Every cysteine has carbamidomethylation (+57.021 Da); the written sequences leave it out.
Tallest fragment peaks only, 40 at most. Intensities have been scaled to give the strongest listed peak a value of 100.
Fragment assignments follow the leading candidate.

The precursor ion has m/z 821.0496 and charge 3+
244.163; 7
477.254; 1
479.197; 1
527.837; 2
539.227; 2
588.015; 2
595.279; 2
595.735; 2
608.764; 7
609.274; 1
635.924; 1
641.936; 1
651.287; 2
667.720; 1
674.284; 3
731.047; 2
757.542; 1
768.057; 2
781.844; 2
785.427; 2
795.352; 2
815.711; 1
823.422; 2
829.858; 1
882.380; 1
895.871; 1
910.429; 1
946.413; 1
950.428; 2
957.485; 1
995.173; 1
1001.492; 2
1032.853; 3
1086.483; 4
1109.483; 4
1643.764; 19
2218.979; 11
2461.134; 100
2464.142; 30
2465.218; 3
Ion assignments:
ion	m/z
prec	2461.134
b10^2	608.764
y2	244.163
b19^2	1109.483
b6	674.284
b8	950.428
y9	1001.492
b13^2	795.352
y7	785.427
b14-18^2	829.858
b15^2	895.871
Best hit: TREGN(+0.98)DLYHEMIESNVNVDPK (75%) or anything else (25%)

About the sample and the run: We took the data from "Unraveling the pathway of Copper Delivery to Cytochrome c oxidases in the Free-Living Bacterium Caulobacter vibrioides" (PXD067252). In terms of species, the sample is from Caulobacter vibrioides NA1000. Recorded for this sample: strain: NA1000; material: whole cells. The digestion used trypsin. The mass spectrometer used for acquisition was timsTOF Pro.